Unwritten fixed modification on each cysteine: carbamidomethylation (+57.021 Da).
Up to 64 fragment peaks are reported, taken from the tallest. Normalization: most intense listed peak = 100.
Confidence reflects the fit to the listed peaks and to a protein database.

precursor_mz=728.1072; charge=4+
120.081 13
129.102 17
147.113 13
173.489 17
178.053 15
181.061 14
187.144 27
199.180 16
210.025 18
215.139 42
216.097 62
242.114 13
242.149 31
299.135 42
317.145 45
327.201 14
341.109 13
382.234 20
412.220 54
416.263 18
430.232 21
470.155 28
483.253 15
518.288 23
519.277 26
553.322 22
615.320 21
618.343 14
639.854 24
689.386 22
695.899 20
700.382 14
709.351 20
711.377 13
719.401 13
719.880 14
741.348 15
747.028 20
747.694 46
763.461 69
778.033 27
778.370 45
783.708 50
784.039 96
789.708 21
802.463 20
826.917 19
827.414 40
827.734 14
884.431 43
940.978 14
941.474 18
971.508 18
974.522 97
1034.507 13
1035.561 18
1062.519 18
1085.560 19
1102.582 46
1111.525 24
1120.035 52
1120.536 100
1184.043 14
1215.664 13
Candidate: SQTLIQN[+0.9840]GGEIDCVDKDGNTPLHVAAR, very likely, 95%
Theoretical neutral mass: 2908.3985 Da
Matched intensity: 46%
Backbone bonds with an ion: 15 of 26
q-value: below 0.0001
Source protein: Serine/threonine-protein phosphatase 6 regulatory ankyrin repeat subunit B (Ankrd44, B2RXR6)
Organism: Mus musculus
Measured neutral mass: 2908.400 Da
Residues whose order the peaks leave open: G8-E10, C13-D15, K16-D17, G18-T20, P21-L22, V24-R27
Ions assigned: 416.263: y4+, 553.322: y5+, 763.461: y7+, 382.234: y7++, 1035.561: y10+, 518.288: y10++, 639.854: y12++, 826.917: y15++, 884.431: y16++, 940.978: y17++, 1062.519: y20++, 1120.035: y21++, 747.028: y21+++, 1184.043: y22++, 789.708: y22+++, 827.414: y23+++, 941.474: y26+++, 216.097: b2+, 317.145: b3+, 430.232: b4+, 1111.525: y21-NH3++, 299.135: b3-H2O+, 412.220: b4-H2O+, 242.149: internal-VAA, 1120.536: y21++ isotope

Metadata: The sample is from Mus musculus. Cleaved with trypsin. The instrument was Orbitrap Fusion Lumos, and the fragmentation method was HCD.